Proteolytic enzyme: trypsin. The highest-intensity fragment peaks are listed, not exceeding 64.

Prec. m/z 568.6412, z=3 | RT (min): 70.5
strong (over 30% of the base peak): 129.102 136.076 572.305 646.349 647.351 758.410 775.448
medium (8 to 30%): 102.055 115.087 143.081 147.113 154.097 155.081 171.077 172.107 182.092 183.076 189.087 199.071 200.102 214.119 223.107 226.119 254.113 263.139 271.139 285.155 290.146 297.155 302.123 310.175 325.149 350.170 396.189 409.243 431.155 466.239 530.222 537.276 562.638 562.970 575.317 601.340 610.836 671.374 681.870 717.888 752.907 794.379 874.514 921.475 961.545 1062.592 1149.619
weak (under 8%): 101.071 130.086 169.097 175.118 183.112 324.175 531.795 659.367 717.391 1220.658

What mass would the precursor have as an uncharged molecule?
Neutral mass: 1702.902 Da; formula: (m/z − 1.00728) × 3.

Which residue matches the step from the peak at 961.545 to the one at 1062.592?
Spacing 101.047 -> threonine (T), residue mass 101.048.

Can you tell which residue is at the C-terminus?
R, that is, arginine.

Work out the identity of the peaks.
175.118	y(1) +R
290.146	y(2) +S[+27.9949]
647.351	y(5) +PIF
324.175	y(5)++
775.448	y(6) +K
874.514	y(7) +V
961.545	y(8) +S
1062.592	y(9) +T
531.795	y(9)++
1149.619	y(10) +S
575.317	y(10)++
1220.658	y(11) +A
610.836	y(11)++
646.349	y(12)++ +A
681.870	y(13)++ +A
717.391	y(14)++ +A
752.907	y(15)++ +A
200.102	b(2) +QA
271.139	b(3) +A
758.410	y(6)-NH3
182.092	b(2)-H2O
183.076	b(2)-NH3
254.113	b(3)-NH3
325.149	b(4)-NH3
396.189	b(5)-NH3
466.239	b(6)-H2O
537.276	b(7)-H2O
101.071	a(1)
172.107	a(2)
562.638	parent-H2O+++
562.970	parent-NH3+++
115.087	int AA-CO
143.081	int AA
171.077	int ST-H2O
189.087	int ST
214.119	int AAA
285.155	int AAAA
717.888	y(14)++ isotope

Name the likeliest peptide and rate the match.
QAAAAAASTSVKPIFS[+27.9949]R - 90%

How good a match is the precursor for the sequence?
The error is +0.9 ppm, given a calculated m/z of 568.6407.

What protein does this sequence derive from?
NADH dehydrogenase [ubiquinone] 1 alpha subcomplex subunit 6 (Ndufa6, Q9CQZ5), residues 10 to 26.

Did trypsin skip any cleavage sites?
No site was missed.

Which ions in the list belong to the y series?
y1, y2, y5, y6, y7, y8, y9, y10, y11, y12, y13, y14 and y15.